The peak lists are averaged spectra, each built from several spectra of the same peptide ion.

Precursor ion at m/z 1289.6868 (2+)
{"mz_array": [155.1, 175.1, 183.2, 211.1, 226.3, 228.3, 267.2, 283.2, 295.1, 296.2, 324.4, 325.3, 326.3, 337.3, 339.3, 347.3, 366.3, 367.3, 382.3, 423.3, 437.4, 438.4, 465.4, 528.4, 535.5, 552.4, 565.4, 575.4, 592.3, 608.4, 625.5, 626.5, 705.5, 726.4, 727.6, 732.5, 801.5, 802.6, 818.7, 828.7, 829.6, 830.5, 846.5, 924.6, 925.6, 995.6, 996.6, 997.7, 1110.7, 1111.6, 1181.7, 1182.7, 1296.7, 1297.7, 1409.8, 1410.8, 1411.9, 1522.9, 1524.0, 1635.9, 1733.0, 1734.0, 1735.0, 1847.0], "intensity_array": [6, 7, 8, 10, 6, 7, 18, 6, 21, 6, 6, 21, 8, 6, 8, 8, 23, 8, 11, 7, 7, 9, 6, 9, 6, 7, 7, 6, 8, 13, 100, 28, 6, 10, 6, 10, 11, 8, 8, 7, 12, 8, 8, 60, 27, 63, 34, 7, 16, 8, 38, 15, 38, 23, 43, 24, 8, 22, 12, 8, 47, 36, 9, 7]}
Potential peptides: {"FFAVGPLNPLLLDADAPTTPPGQAR": "99%"}
Share of listed intensity explained: 77%
Protein: Cis-zeatin O-glucosyltransferase 1 (CISZOG1, Q93XP7)
Species: Zea mays
Stretches of unproven order: G5-L7, P17-T18, P21-R25
Ion assignments:
mz,ion
228.3,y2-H2O
267.2,a2
295.1,b2
366.3,b3
437.4,a4
465.4,b4
528.4,y5
608.4,y6-NH3
625.5,y6
626.5,y6 isotope
705.5,y14^2+
726.4,y7
727.6,y7 isotope
732.5,b7
818.7,y16^2+ or a8
828.7,b8-H2O
829.6,b8-NH3
830.5,b8-NH3 isotope
846.5,b8
924.6,y9
995.6,y10
996.6,y10 isotope
1110.7,y11
1111.6,y11 isotope
1181.7,y12
1182.7,y12 isotope
1296.7,y13
1297.7,y13 isotope
1409.8,y14
1410.8,y14 isotope
1522.9,y15
1524.0,y15 isotope
1635.9,y16
1733.0,y17
1734.0,y17 isotope
1847.0,y18

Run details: The material is from Zea mays. Peptide fragmentation: HCD. Expect fragment mass errors of up to 0.5 m/z.